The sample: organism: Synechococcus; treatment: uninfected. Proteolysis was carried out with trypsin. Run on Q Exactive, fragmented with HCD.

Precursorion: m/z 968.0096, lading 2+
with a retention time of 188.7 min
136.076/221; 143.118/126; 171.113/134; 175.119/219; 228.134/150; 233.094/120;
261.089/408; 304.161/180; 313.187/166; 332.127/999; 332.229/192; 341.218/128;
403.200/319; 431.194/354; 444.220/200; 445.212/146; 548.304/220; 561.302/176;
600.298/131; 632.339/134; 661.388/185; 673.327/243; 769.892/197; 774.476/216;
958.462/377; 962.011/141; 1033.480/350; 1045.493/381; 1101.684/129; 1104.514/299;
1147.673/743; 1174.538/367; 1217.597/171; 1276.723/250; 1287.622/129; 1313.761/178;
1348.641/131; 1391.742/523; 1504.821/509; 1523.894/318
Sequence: MEAVLDEPYILLTDK(+57.02)K
How sure: 70%
Competing matches: nothing close
Ions assigned: {"332.13": "b3", "1147.67": "y9", "1391.74": "y11", "1504.82": "y12", "261.09": "b2", "431.19": "b4", "403.20": "a4", "1276.72": "y10", "136.08": "immonium Y", "548.30": "y4", "774.48": "y6", "332.23": "y2", "661.39": "y5", "171.11": "int AV", "143.12": "int AV-CO", "233.09": "a2"}